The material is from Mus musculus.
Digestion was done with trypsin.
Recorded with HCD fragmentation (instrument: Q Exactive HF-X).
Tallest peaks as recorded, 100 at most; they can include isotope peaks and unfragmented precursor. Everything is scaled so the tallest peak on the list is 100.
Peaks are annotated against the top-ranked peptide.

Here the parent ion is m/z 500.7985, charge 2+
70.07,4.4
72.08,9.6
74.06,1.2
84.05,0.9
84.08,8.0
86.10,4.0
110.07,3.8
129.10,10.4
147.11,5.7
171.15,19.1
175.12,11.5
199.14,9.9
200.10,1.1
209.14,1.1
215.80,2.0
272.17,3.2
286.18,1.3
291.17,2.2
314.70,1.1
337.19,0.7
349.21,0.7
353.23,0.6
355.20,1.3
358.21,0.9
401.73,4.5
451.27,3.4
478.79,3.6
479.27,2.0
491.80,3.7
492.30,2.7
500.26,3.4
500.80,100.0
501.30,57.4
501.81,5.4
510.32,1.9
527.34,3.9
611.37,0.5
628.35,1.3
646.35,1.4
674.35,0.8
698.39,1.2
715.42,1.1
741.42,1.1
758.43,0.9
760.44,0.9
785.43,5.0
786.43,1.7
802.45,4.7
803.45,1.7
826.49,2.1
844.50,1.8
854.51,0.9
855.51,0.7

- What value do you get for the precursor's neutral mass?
  999.582 Da, which is the difference m/z − 1.00728 multiplied by 2.

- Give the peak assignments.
  175.12 = y(1); 527.34 = y(4); 314.70 = y(5)^2; 715.42 = y(6); 358.21 = y(6)^2; 802.45 = y(7); 401.73 = y(7)^2; 451.27 = y(8)^2; 199.14 = b(2); 286.18 = b(3); 826.49 = b(8); 510.32 = y(4)-17; 611.37 = y(5)-17; 698.39 = y(6)-17; 349.21 = y(6)-18^2; 785.43 = y(7)-17; 355.20 = b(4)-18; 171.15 = a(2); 491.80 = parent-18^2; 500.80 = parent^2; 353.23 = internal-PVR; 70.07 = immonium P; 72.08 = immonium V; 74.06 = immonium T; 492.30 = parent-18^2+i; 501.30 = parent^2+i; 501.81 = parent^2+2i; 786.43 = y(7)-17+i; 803.45 = y(7)+i

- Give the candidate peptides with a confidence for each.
  1. VVSSTPVRR (confidence 0.99)

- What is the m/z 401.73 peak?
  Assignment for m/z 401.73: y(7)^2, i.e. the last 7 residues (SSTPVRR), charge 2+.

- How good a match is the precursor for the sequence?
  Calculation gives m/z 500.7985, hence an error of -0.1 ppm.

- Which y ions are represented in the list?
  y1, y4, y5, y6, y7 and y8.